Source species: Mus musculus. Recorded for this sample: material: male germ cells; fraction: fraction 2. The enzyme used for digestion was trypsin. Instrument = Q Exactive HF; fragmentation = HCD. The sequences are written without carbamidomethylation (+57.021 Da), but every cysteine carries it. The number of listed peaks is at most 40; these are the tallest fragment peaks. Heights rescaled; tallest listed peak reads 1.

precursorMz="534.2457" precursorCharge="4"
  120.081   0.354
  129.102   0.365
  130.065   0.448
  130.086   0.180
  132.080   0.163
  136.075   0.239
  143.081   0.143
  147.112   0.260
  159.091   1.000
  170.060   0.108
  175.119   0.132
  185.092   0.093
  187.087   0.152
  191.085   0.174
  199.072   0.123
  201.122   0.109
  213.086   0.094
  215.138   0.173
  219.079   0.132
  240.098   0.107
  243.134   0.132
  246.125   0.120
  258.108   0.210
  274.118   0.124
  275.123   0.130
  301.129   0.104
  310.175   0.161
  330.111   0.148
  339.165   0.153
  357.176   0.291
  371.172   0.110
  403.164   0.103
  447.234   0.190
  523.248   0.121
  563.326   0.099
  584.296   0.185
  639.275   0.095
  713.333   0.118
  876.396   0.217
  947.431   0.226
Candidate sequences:
  QEVPSWLESMAYEHHYK, probability 99%
PTMs: none; Calculated monoisotopic mass: 2132.9626 Da; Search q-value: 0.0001; Species: Mus musculus; Observed mass: 2132.954 Da; Stretches of unproven order: Q1-E2, P4-M10
Identified fragments:
| m/z | ion |
|---|---|
| 147.11 | y1+ +K |
| 310.18 | y2+ +Y |
| 447.23 | y3+ +H |
| 584.30 | y4+ +H |
| 713.33 | y5+ +E |
| 876.40 | y6+ +Y |
| 947.43 | y7+ +A |
| 258.11 | b2+ +QE |
| 357.18 | b3+ +V |
| 129.10 | y1-H2O+ |
| 130.09 | y1-NH3+ |
| 240.10 | b2-H2O+ |
| 339.17 | b3-H2O+ |
| 523.25 | b5-H2O+ |
| 185.09 | int(PS) |
| 191.09 | int(SM-CO) |
| 215.14 | int(LE-CO) |
| 219.08 | int(SM) |
| 243.13 | int(LE) |
| 246.13 | int(SW-CO) |
| 274.12 | int(SW) |
| 275.12 | int(HH) |
| 301.13 | int(HY) |
| 371.17 | int(PSW) |
| 136.08 | immonium Y |
| 159.09 | immonium W |